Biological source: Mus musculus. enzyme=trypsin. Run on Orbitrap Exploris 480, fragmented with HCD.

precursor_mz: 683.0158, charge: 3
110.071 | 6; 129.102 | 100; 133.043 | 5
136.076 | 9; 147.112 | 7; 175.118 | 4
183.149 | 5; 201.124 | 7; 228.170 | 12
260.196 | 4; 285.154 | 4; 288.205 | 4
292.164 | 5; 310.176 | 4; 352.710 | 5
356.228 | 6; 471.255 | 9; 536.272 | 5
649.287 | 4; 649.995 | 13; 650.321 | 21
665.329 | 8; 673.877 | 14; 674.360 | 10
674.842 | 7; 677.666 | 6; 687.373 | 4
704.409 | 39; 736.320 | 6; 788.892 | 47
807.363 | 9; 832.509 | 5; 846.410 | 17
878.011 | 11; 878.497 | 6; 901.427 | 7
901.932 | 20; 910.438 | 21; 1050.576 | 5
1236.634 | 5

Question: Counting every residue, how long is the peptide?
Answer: The peptide has 18 residues.

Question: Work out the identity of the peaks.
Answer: 175.118 is y1 | 704.409 is y6 | 352.710 is y6^2+ | 832.509 is y7 | 1050.576 is y9 | 1236.634 is y11 | 788.892 is y14^2+ | 846.410 is y15^2+ | 910.438 is y16^2+ | 649.995 is y17^3+ | 228.170 is b2 | 356.228 is b3 | 471.255 is b4 | 901.427 is b16^2+ | 687.373 is y6-17 | 901.932 is y16-17^2+ | 665.329 is b6-18

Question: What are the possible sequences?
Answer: VKQDPDQGESMKPLTFAR
Match confidence: 0.99